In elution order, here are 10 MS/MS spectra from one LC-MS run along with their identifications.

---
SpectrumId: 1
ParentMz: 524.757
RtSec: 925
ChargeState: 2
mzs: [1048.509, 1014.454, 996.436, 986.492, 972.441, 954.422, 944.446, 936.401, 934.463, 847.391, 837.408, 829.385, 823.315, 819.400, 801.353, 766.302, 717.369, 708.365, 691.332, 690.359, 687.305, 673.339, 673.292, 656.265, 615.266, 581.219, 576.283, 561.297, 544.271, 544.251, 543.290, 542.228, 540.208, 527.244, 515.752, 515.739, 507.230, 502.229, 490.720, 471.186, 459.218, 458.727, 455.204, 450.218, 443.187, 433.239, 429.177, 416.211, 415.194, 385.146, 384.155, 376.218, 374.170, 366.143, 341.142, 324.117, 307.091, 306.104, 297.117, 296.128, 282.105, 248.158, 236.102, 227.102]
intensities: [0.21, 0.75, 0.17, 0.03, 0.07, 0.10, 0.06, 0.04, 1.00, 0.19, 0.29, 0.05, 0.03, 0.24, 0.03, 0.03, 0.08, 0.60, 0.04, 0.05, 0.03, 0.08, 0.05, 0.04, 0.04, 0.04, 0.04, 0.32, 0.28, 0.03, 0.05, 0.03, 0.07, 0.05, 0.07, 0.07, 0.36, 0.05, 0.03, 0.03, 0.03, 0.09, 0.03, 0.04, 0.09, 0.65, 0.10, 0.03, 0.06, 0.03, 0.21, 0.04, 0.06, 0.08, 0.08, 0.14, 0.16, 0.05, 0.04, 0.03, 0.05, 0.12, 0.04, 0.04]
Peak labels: 248.16 = y2 +TK, 376.22 = y3 +Q, 433.24 = y4 +G, 561.30 = y5 +Q, 708.37 = y6 +F, 837.41 = y7 +E, 934.46 = y8 +P, 341.14 = b3 +NPE, 673.29 = b6 +FQG, 801.35 = b7 +Q, 416.21 = y4-NH3, 543.29 = y5-H2O, 544.27 = y5-NH3, 690.36 = y6-H2O, 691.33 = y6-NH3, 819.40 = y7-H2O, 458.73 = y8-H2O²⁺, 459.22 = y8-NH3²⁺, 324.12 = b3-NH3, 471.19 = b4-NH3, 656.27 = b6-NH3, 515.75 = p-H2O²⁺, 1048.51 = p, 227.10 = PE internal, 374.17 = PEF internal, 415.19 = QGQT internal, 502.23 = PEFQ internal, 687.31 = PEFQGQ internal
Candidate: NPEFQGQTK, probability 99%
Formula: C45H69N13O16 | Species: Caulobacter vibrioides | Measured neutral mass: 1047.499 Da

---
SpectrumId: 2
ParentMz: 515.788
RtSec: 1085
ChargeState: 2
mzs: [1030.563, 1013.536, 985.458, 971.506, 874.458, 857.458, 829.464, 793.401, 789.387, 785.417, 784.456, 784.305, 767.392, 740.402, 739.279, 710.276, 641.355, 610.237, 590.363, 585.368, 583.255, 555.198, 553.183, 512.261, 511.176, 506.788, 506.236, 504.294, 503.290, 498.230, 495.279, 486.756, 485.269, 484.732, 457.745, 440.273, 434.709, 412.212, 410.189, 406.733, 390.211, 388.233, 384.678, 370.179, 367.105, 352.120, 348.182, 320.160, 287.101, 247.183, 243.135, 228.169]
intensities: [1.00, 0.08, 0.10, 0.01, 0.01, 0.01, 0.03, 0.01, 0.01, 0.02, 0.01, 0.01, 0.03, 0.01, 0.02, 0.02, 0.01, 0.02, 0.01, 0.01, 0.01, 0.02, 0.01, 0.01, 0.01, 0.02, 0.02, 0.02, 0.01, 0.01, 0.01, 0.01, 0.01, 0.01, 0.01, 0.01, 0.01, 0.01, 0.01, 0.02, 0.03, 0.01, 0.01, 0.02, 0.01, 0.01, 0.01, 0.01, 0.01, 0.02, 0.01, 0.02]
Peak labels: 390.21 = y4, 503.29 = y5 +L, 874.46 = y8 +EEI, 641.36 = b5, 785.42 = b7 +GS, 767.39 = b7-H2O, 506.79 = p-H2O²⁺, 1030.56 = p
Candidate: REEILGSAR, probability 90%
Formula: C42H75N15O15 | Species: Caulobacter vibrioides | Measured neutral mass: 1029.561 Da

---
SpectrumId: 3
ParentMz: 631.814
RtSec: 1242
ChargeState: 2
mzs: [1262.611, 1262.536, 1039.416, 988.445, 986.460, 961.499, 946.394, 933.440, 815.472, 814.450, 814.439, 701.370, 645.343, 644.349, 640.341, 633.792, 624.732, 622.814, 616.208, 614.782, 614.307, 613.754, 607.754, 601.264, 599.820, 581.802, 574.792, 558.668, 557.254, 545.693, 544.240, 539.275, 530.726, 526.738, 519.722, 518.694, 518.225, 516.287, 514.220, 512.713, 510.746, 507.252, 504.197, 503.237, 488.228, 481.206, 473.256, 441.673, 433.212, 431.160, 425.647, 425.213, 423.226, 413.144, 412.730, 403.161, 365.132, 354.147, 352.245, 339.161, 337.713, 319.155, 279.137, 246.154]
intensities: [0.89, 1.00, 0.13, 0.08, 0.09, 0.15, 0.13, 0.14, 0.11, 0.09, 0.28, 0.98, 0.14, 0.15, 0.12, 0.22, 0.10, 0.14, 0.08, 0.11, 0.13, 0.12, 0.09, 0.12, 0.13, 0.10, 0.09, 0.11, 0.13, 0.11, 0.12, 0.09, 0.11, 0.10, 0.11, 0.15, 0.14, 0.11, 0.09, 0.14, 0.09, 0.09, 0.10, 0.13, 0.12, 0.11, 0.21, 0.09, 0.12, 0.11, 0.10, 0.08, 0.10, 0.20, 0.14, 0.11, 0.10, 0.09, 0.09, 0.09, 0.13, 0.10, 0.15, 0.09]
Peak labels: 246.15 = y2 +AR, 516.29 = y5 +GNV, 644.35 = y7 +GA, 701.37 = y8 +G, 814.45 = y9 +L, 961.50 = y10 +M(+15.99), 431.16 = b4-H2O, 544.24 = b5-H2O, 601.26 = b6-H2O, 622.81 = p-H2O²⁺, 1262.61 = p, 433.21 = TAM(+15.99)L internal
Candidate: ETAM(+15.99)LGGAGNVAR, probability 99%
Formula: C50H87N17O19S | Species: Caulobacter vibrioides | Measured neutral mass: 1261.613 Da

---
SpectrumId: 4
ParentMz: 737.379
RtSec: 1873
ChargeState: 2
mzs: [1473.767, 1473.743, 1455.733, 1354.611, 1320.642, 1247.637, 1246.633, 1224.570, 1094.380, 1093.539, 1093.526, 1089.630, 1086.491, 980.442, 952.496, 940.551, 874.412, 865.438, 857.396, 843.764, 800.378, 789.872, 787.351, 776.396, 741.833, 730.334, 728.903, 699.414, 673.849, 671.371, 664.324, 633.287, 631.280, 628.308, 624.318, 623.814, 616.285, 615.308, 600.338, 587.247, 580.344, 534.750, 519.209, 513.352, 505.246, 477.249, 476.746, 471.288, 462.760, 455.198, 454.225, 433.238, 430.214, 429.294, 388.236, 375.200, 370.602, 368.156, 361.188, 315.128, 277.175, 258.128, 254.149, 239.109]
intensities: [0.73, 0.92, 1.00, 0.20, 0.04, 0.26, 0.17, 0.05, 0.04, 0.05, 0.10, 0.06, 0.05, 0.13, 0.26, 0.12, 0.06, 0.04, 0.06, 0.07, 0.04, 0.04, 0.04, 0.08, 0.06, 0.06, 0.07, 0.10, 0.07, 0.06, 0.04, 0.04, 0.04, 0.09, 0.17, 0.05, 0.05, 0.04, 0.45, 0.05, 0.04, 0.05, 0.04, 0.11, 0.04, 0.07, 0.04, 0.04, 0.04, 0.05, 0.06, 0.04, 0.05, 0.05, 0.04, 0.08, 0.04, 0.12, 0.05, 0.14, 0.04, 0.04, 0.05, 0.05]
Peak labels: 600.34 = y5, 671.37 = y6 +A, 865.44 = y8 +GH, 433.24 = y8²⁺, 952.50 = y9 +S, 476.75 = y9²⁺, 1246.63 = y11 +FF, 623.81 = y11²⁺, 375.20 = b3 +QVF, 874.41 = b8, 1086.49 = b10 +PD, 664.32 = b12²⁺ +LQ, 615.31 = y11-NH3²⁺, 505.25 = b4-NH3, 857.40 = b8-NH3, 534.75 = b10-H2O²⁺, 1473.74 = p, 1247.64 = y11 M+1
Candidate: QVFFSGHAPDLQK, probability 99%
Formula: C68H100N18O19 | Species: Caulobacter vibrioides | Measured neutral mass: 1472.743 Da
Probable second peptide in the scan: ENAAFAGLADKPIR [z=2] - 315.13 = b3, 513.35 = y4, 699.41 = y6, 940.55 = y9

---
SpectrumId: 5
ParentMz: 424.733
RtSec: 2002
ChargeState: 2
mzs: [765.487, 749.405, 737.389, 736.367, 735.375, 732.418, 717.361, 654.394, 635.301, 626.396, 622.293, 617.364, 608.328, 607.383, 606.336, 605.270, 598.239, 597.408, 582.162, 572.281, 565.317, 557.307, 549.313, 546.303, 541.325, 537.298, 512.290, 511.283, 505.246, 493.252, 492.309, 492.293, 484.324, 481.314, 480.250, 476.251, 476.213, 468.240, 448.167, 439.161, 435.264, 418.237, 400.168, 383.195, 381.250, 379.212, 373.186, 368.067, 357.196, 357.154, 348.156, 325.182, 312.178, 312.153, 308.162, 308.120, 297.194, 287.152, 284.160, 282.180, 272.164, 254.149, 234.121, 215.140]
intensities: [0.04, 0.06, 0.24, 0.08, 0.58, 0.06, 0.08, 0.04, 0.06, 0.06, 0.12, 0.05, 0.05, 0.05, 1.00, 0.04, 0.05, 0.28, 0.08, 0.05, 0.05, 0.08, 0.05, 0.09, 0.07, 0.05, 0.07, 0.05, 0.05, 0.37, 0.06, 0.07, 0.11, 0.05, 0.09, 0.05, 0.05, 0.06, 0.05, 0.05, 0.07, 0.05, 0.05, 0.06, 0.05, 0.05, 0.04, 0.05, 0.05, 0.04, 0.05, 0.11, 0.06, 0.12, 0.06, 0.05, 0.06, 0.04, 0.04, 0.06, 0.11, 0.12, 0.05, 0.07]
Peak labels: 435.26 = y3 +FRL, 492.29 = y4 +G, 549.31 = y5 +G, 606.34 = y6 +G, 735.38 = y7 +E, 717.36 = b7, 418.24 = y3-NH3, 215.14 = a2, 272.16 = a3
Candidate: IEGGGFRL, probability 99%
Formula: C38H61N11O11 | Species: Caulobacter vibrioides | Measured neutral mass: 847.451 Da

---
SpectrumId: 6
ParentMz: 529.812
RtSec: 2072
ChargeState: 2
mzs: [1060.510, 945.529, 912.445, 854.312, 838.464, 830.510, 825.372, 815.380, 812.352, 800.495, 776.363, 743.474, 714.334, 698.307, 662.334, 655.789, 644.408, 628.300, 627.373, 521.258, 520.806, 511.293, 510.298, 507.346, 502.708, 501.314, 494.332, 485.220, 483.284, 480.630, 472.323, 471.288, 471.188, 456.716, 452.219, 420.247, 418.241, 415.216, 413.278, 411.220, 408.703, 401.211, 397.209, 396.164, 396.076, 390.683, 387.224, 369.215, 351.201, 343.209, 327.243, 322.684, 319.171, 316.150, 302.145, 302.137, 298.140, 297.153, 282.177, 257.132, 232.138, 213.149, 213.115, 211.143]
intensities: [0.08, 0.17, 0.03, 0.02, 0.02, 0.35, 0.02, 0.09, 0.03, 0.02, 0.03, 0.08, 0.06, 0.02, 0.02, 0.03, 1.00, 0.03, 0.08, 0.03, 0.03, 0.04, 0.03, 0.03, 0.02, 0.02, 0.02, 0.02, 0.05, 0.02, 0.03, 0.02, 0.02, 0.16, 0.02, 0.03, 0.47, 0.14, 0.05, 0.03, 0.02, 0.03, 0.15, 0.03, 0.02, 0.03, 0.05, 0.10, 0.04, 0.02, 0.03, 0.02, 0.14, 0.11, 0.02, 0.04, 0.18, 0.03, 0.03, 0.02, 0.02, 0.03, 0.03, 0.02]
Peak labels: 232.14 = y2 +GR, 319.17 = y3 +S, 418.24 = y4 +V, 644.41 = y6 +LI, 743.47 = y7 +V, 830.51 = y8 +S, 945.53 = y9 +D, 316.15 = b3 +LDS, 415.22 = b4 +V, 302.15 = y3-NH3, 401.21 = y4-NH3, 627.37 = y6-NH3, 298.14 = b3-H2O, 397.21 = b4-H2O, 510.30 = b5-H2O, 387.22 = a4, 520.81 = p-H2O²⁺
Candidate: LDSVLIVSGR, probability 99%
Formula: C46H83N13O15 | Species: Caulobacter vibrioides | Measured neutral mass: 1057.609 Da

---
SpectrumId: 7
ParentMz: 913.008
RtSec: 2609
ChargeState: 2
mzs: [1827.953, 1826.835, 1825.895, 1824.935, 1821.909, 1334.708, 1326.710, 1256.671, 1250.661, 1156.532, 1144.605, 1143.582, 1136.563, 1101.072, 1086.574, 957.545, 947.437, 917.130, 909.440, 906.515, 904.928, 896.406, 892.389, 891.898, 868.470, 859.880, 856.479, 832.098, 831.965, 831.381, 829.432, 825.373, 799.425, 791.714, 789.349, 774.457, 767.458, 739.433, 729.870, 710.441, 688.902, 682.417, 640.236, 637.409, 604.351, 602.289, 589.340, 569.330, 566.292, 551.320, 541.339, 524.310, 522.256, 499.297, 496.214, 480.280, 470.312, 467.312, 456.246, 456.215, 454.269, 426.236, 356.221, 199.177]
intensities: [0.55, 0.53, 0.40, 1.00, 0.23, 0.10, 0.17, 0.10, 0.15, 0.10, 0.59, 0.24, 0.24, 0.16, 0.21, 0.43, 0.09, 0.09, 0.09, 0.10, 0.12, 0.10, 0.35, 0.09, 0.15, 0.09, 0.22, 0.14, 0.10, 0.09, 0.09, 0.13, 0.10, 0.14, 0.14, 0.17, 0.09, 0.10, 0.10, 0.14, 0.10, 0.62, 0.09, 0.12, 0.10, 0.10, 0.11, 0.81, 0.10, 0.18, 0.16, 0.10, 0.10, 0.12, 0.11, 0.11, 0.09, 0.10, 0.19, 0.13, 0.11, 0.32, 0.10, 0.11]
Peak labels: 856.48 = y8, 957.55 = y9 +T, 1086.57 = y10 +E, 1143.58 = y11 +G, 1256.67 = y12 +L, 569.33 = b6, 682.42 = b7 +L, 739.43 = b8 +G, 868.47 = b9 +E, 470.31 = y4-H2O, 480.28 = b5-H2O, 551.32 = b6-H2O, 199.18 = a2
Candidate: LLAEAALGETGPVDLLSR, probability 90%
Formula: C80H137N21O27 | Species: Caulobacter vibrioides | Measured neutral mass: 1824.001 Da

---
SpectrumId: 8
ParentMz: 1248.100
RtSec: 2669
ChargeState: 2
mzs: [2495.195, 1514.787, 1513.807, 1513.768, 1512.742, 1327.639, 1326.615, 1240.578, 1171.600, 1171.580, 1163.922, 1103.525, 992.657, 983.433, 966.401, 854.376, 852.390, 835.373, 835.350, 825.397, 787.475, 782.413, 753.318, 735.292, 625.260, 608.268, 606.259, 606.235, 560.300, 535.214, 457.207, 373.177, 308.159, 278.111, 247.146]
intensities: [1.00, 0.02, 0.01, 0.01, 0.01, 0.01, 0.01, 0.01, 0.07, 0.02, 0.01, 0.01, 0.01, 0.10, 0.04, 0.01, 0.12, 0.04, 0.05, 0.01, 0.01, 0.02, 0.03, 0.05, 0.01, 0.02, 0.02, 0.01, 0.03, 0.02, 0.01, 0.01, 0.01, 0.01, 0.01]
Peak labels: 560.30 = y5, 1171.60 = y11, 1512.74 = y14 +PLM, 535.21 = b4, 606.26 = b5 +A, 753.32 = b6 +F, 852.39 = b7 +V, 983.43 = b8 +M, 373.18 = y3-NH3, 835.37 = b7-NH3, 966.40 = b8-NH3, 2495.20 = p
Candidate: QNYEAFVMPLMPGTQEVAVDQK, probability 90%
Formula: C110H171N27O35S2 | Species: Caulobacter vibrioides | Measured neutral mass: 2494.185 Da

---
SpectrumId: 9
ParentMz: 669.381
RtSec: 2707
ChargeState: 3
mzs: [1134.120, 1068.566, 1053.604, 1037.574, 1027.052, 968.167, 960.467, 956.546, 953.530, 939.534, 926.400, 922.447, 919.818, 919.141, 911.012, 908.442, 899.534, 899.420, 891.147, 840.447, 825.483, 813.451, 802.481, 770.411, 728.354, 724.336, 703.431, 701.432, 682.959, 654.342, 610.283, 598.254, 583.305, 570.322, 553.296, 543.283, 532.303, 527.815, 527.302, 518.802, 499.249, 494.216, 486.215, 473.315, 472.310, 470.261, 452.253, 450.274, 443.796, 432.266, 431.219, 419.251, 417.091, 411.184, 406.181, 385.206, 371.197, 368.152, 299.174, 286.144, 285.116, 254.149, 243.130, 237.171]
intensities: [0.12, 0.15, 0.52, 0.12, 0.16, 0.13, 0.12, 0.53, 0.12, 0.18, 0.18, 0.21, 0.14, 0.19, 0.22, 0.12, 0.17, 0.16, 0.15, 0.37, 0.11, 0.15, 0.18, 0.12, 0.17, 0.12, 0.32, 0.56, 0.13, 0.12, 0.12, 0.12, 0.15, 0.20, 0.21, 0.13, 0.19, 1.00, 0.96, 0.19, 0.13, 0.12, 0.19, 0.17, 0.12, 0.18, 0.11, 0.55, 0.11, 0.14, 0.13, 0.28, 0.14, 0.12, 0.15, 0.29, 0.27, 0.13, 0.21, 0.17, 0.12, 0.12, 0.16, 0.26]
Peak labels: 701.43 = y7, 802.48 = y8 +T, 899.53 = y9 +P, 450.27 = y9²⁺, 956.55 = y10 +G, 1053.60 = y11 +P, 527.30 = y11²⁺, 825.48 = y16²⁺, 840.45 = b8, 953.53 = b9 +L, 939.53 = y10-NH3, 470.26 = y10-NH3²⁺, 518.80 = y11-NH3²⁺, 299.17 = GQI internal, 499.25 = PTSAAA internal
Candidate: VEAGQIELLPGPTSAAALLR, probability 90%
Formula: C89H152N24O28 | Species: Caulobacter vibrioides | Measured neutral mass: 2005.121 Da

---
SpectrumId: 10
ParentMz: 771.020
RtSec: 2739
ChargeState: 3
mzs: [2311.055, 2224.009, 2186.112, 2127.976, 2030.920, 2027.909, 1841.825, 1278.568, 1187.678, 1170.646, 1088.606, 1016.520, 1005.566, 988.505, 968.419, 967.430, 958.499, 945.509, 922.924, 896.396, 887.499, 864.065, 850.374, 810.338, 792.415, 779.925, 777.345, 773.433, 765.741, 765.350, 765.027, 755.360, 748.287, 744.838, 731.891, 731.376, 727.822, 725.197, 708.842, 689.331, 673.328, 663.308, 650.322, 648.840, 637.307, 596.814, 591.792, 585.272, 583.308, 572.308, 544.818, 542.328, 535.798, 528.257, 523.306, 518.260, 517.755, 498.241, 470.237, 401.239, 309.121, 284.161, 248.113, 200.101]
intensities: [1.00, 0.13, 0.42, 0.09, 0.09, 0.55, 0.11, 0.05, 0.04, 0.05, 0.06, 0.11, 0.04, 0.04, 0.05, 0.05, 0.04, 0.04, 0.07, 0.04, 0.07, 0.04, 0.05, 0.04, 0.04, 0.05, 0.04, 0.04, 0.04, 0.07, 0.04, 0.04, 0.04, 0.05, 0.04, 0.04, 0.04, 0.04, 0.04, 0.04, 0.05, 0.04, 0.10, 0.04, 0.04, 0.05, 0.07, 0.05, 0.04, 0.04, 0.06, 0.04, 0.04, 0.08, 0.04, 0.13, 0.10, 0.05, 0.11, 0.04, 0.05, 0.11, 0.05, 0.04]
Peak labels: 650.32 = y6, 765.35 = y7 +D, 896.40 = y8 +M, 967.43 = y9 +A, 1841.83 = y17, 2027.91 = y18 +W, 2224.01 = y20 +PV, 284.16 = b3 +SPV, 470.24 = b4 +W, 585.27 = b5 +D, 517.76 = b10²⁺, 765.03 = p-H2O³⁺, 2311.06 = p
Candidate: SPVWDALGAHFYAMDFAAADR, probability 90%
Formula: C106H147N27O30S | Species: Caulobacter vibrioides | Measured neutral mass: 2310.038 Da

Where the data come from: Derived from Caulobacter vibrioides NA1000. Sample details: strain: NA1000; material: whole cells. Digested with trypsin. The measurements were made on timsTOF Pro.